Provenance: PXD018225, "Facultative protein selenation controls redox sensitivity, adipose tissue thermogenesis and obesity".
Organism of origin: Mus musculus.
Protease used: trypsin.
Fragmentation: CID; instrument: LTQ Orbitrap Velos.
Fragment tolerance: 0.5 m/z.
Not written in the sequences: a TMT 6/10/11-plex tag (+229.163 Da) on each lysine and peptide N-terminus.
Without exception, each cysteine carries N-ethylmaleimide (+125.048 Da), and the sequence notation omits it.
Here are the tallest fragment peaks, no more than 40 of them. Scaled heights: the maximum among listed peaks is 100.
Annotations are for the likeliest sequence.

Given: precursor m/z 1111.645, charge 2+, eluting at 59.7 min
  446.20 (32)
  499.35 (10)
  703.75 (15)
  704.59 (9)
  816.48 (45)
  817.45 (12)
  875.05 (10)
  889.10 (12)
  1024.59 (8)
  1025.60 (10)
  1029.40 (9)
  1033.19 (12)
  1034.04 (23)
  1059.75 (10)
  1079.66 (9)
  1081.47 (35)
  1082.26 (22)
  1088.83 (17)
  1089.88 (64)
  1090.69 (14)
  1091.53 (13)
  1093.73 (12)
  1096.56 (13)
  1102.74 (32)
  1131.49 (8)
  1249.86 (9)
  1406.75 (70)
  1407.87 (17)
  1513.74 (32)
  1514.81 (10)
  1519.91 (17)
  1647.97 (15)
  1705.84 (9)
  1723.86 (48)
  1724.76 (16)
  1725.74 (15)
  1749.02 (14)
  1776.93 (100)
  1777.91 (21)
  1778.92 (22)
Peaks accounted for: y4 at 446.20; y7 at 816.48; y10 at 1131.49; y14 at 1513.74; y16 at 1723.86; b2 at 499.35; b11 at 1406.75; b12 at 1519.91; b13 at 1647.97; b14 at 1776.93; b14^2 at 889.10; b17^2 at 1024.59; y16-18 at 1705.84; a10 at 1249.86; a14 at 1749.02; prec-18^2 at 1102.74; y7+i at 817.45; b11+i at 1407.87; y14+i at 1514.81; y16+i at 1724.76; b14+i at 1777.91
Best candidate: LRPIPITASVEIQEPSSR (fairly high, 90%)
Elemental formula: C95[13C]4H169N26[15N]O30